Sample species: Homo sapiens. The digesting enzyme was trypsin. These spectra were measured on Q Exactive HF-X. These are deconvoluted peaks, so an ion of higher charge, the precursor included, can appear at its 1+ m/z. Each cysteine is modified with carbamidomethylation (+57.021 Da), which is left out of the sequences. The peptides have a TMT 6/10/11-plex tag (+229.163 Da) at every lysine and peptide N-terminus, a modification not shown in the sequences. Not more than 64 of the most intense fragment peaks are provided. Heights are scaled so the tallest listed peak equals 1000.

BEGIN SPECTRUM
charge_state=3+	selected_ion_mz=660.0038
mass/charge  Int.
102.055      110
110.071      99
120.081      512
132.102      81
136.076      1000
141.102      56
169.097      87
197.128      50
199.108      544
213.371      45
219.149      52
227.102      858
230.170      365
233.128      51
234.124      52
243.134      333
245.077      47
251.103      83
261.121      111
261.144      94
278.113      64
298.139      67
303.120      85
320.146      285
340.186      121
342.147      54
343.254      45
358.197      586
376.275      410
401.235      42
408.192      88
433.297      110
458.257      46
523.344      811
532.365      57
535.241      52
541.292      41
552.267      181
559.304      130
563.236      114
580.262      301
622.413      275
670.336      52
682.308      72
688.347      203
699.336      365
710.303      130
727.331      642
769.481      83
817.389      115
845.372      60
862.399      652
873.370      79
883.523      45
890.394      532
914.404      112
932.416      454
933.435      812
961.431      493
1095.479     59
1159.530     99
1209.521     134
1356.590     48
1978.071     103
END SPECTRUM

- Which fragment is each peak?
  Imm-E	102.055
Imm-F	120.081
Imm-Y	136.076
cleaved tag	230.170
y1	376.275
b2	401.235
b3	458.257
y2	523.344
b4-18	541.292
b4	559.304
y3	622.413
b5-18	670.336
b5	688.347
y4	769.481
b6	817.389
y5	883.523
b7-18	914.404
b7	932.416
b8	1095.479
b9	1209.521
b10	1356.590

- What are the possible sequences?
  GNGTEEDYNFVFK, very high

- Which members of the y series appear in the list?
  y1, y2, y3, y4 and y5.

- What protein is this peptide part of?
  Ras-related protein Rab-25 (RAB25, P57735), residues 2 to 14.

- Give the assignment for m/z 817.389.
  Ion b6 is the peak at m/z 817.389: the first 6 residues (GNGTEE), charge 1+.